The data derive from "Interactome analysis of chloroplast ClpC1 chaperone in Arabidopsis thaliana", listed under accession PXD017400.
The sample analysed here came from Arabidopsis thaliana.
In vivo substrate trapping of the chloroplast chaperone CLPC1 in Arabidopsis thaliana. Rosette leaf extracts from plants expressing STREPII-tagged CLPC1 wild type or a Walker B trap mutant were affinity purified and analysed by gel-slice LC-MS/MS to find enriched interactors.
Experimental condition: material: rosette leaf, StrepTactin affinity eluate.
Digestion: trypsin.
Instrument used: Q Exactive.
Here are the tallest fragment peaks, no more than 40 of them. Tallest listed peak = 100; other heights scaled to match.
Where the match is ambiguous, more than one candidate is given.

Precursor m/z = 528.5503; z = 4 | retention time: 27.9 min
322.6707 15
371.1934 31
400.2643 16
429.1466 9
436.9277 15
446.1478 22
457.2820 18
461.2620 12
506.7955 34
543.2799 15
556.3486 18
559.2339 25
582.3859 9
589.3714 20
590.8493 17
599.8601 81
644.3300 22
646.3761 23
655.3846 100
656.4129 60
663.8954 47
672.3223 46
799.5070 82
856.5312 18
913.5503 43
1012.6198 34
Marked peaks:
mz,ion
589.3714,y5
799.5070,y7 +PI
913.5503,y8 +N
457.2820,y8^2
1012.6198,y9 +V
556.3486,y10^2 +V
599.8601,y11^2 +S
663.8954,y12^2 +Q
543.2799,b5
672.3223,b6 +E
655.3846,y12-NH3^2
644.3300,a6
371.1934,int. EIQ
Matches:
- IINSDEIQSVVNPIKKDAK 99%
Formula: C92H159N25O31
Cleavages seen: 9 of 18
Precursor neutral mass: 2110.172 Da